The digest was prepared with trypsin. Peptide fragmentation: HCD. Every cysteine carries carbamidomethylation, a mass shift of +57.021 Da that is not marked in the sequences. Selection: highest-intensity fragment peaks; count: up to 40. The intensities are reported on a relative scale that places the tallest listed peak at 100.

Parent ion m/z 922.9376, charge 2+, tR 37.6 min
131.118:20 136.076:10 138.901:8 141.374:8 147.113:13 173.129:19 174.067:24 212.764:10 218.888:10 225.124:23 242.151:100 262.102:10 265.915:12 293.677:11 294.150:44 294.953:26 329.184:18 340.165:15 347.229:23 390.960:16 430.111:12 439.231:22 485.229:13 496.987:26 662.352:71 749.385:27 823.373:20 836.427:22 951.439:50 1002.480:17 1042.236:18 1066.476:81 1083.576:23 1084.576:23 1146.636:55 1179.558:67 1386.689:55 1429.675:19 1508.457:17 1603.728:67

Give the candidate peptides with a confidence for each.
  LQSSSYLDDSSPTGLM[Oxidation]K: 99%

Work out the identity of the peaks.
136.076 = imm(Y); 147.113 = y1; 225.124 = b2-NH3; 242.151 = b2; 294.150 = y2; 329.184 = b3; 485.229 = b5-H2O; 662.352 = y6; 749.385 = y7; 836.427 = y8; 951.439 = y9; 1002.480 = y10-CH4SO; 1066.476 = y10; 1179.558 = y11; 1429.675 = y13; 1603.728 = y15

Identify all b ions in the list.
b2 and b3.

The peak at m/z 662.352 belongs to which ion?
What appears at m/z 662.352 is y6, namely the last 6 residues (PTGLMK), charge 1+.

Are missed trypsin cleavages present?
Missed sites: 0.